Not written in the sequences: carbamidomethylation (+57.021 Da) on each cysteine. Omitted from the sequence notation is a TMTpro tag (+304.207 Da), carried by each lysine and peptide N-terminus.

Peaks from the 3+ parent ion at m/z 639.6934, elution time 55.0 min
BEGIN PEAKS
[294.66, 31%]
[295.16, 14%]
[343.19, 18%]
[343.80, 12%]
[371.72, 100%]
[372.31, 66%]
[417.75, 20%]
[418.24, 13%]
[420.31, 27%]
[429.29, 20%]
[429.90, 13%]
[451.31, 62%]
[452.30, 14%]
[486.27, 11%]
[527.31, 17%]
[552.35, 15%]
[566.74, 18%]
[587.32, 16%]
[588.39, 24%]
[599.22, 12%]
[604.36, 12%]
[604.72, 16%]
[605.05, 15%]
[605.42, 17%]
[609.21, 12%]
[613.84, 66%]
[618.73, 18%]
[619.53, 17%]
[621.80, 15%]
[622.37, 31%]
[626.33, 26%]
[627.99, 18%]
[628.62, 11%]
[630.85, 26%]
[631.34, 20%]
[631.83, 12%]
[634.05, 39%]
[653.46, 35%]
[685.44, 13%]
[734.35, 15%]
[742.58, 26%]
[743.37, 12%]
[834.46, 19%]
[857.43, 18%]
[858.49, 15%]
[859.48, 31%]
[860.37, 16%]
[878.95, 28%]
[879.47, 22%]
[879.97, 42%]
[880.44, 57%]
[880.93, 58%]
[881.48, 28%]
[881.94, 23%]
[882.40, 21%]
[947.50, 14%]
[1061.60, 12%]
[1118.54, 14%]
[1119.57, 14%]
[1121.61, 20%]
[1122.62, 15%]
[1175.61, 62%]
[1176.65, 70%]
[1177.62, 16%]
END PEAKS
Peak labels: y(1) (451.31), y(2) (588.39), y(2)(2+) (294.66), y(3) (685.44), y(4) (742.58), y(4)(2+) (371.72), y(5) (857.43), y(5)(2+) (429.29), y(6)(2+) (486.27), b(5) (834.46), b(6) (947.50), b(8) (1175.61), b(11)(2+) (734.35), prec-H2O(3+) (634.05), y(1) iso1 (452.30)
Shortlist: {"TNDQALIDGPHK": "near certain"}
Modified residues: only the fixed ones
Chemical formula: C71[13C]14H139N19[15N]4O26
Share of listed intensity explained: 29%
Bonds covered: 7 of 11
Source protein: NAD-dependent glyceraldehyde-3-phosphate dehydrogenase (KY5_7208, A0A291QL37)
Residues: 185-196
Measured neutral mass: 1916.058 Da
Termini: one end was not made by the enzyme
Order taken from the database: T1-A5

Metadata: Source organism: Streptomyces formicae. Sample details: material: whole-cell biomass; medium: SFM agar; time: 5 days growth. Protease for the digest: trypsin. Instrument = Orbitrap Eclipse; fragmentation = CID. Fragments were measured at unit resolution, so match them within 0.5 m/z.